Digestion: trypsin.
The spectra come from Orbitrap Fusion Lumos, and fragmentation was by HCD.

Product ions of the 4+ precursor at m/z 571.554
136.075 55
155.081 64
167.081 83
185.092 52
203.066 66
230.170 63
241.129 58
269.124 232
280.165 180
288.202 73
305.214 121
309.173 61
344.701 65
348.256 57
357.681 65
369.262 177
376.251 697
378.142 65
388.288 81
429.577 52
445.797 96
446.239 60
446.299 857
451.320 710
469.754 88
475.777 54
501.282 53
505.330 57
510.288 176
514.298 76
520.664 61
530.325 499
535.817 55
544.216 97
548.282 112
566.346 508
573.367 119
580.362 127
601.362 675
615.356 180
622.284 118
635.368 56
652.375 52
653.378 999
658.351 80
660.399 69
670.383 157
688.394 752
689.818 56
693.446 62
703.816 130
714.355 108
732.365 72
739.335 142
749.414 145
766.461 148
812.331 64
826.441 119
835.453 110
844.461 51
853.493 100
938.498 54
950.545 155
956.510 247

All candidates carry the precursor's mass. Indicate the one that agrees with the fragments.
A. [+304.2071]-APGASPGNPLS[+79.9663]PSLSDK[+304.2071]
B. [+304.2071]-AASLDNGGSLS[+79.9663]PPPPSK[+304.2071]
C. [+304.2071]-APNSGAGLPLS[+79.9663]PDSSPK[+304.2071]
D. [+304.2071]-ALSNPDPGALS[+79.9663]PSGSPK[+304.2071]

Answer: A
Matching the b and y ions to the spectrum gives 12 for A, 2 for B, 2 for C and 2 for D.

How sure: near certain
Peak identities: 653.378 (y3+), 688.394 (b5+), 451.320 (y1+), 376.251 (b1+), 601.362 (b4+), 566.346 (y2+), 530.325 (b3+), 956.510 (b8+), 269.124 (internal-PGN), 615.356 (y9-H3PO4++), 510.288 (y7-H3PO4++), 670.383 (b5-H2O+), 950.545 (y6+), 766.461 (y4+), 749.414 (y12-H3PO4++), 305.214 (tag ion), 573.367 (a4+), 853.493 (y5+), 167.081 (internal-SP-H2O), 660.399 (a5+), 203.066 (internal-SD), 378.142 (internal-PLS[+79.9663]), 155.081 (internal-PG), 348.256 (a1+), 635.368 (y3-H2O+), 938.498 (b8-H2O+), 475.777 (y6++), 185.092 (internal-SP)